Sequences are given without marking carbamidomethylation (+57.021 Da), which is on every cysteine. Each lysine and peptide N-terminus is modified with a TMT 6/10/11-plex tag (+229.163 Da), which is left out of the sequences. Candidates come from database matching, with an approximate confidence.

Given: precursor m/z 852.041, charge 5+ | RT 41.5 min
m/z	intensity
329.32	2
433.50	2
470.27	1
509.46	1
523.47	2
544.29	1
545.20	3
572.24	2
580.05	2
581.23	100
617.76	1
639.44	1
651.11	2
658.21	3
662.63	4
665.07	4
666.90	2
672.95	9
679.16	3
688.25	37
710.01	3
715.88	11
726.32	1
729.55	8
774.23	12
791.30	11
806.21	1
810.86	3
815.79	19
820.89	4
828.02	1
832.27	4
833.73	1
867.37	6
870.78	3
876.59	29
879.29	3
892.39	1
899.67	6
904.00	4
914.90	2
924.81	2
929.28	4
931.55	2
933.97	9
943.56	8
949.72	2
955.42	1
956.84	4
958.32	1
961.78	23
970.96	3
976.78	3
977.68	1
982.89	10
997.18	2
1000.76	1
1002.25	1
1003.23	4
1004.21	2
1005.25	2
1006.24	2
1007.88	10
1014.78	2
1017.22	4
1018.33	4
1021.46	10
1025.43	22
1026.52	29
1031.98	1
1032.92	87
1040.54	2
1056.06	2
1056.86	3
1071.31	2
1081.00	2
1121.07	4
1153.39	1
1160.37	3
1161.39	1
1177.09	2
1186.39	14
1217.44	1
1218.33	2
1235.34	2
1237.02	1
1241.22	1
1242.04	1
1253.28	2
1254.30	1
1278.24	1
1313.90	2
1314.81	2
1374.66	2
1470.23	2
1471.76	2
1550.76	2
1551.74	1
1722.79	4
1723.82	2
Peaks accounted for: 329.32 -> b1 | 523.47 -> b6++ | 581.23 -> b7++ | 665.07 -> b9++ | 688.25 -> b5 | 729.55 -> b10++ | 774.23 -> y5-NH3 or y10++ | 791.30 -> y5 | 815.79 -> b12++ | 876.59 -> y20+++ | 879.29 -> b14++ | 914.90 -> y21+++ | 933.97 -> y22+++ | 943.56 -> b15++ | 961.78 -> b24+++ | 982.89 -> b16-H2O++ | 1032.92 -> y25+++ | 1121.07 -> b18++ | 1160.37 -> b7 | 1161.39 -> b7 isotope | 1186.39 -> y17++ | 1471.76 -> y9-H2O
First choice: VSQGSKDPAEGDGAQPEETPRDGDKPEETQGK
Confidence: 99%
Close rivals: -
Chemical formula: C167[13C]16H295N45[15N]4O66
Monoisotopic mass: 4255.1652 Da
Intensity explained: 61%
Backbone bonds with an ion: 13 of 31
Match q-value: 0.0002
Source protein: Neutral alpha-glucosidase AB (GANAB, Q14697)
Residues: 186-217
Protein's organism: Homo sapiens
Order not shown by the fragments: S2-S5, P8-A9, G13-A14, P16-E18, T19-D24, K25-E27, E28-K32

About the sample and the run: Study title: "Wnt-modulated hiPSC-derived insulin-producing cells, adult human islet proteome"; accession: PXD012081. This one is from Homo sapiens. Sample conditions: run type: fraction series; material: hiPSC-derived pancreatic endocrine cells and adult pancreatic islets (mixed in TMT pool); extract: basic pH reversed-phase peptide fraction. The protein sample was treated with trypsin for digestion. Fragmentation: CID; instrument: Orbitrap Fusion. Fragment tolerance: 0.5 m/z.